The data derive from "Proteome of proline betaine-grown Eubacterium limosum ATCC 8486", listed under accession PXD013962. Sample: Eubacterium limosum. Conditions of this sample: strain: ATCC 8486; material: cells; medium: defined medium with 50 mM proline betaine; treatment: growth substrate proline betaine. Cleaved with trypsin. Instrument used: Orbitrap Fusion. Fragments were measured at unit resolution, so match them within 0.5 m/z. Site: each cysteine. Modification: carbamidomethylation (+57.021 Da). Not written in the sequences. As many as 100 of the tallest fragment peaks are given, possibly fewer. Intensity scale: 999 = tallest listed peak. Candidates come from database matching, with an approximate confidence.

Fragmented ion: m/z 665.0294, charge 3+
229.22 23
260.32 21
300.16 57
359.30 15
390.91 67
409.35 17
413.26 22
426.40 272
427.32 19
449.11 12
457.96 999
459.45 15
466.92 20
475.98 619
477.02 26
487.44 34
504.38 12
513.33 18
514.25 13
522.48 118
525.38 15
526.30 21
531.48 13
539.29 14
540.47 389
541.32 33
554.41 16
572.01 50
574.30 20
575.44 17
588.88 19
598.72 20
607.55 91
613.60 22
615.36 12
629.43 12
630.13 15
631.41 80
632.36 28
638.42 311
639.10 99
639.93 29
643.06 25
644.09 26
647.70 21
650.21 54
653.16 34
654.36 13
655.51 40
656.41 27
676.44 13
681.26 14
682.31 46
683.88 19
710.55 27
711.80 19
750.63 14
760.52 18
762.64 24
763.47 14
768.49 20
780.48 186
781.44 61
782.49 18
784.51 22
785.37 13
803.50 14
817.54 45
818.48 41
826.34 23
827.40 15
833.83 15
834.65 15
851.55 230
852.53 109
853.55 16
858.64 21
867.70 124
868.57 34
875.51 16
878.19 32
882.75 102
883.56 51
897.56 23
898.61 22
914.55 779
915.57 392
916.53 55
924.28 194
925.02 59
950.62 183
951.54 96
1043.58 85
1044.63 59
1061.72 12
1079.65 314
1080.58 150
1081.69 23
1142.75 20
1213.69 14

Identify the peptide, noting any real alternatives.
NPDVQIIAVEPWGSQVLK
How sure: firm, 99%
Alternative assignments: none

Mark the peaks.
260.32	y2 +LK
487.44	y4 +QV
631.41	y6 +GS
817.54	y7 +W
914.55	y8 +P
457.96	y8^2+
1043.58	y9 +E
522.48	y9^2+
572.01	y10^2+ +V
607.55	y11^2+ +A
784.51	y14^2+ +QII
780.48	b7
851.55	b8 +A
950.62	b9 +V
475.98	b9^2+
1079.65	b10 +E
540.47	b10^2+
710.55	b13^2+ +PWG
867.70	b16^2+ +SQV
924.28	b17^2+ +L
897.56	y8-NH3
882.75	y16-H2O^2+
858.64	b16-H2O^2+
526.30	a5
426.40	b4 or b8^2+
632.36	y6 iso1
781.44	b7 iso1
852.53	b8 iso1
915.57	y8 iso1
951.54	b9 iso1
1044.63	y9 iso1
1080.58	b10 iso1

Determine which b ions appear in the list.
b7, b8, b9, b10, b13, b16 and b17.

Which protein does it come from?
Cysteine synthase (B2M23_03850, A0AAC9QSC8), residues 196 to 213.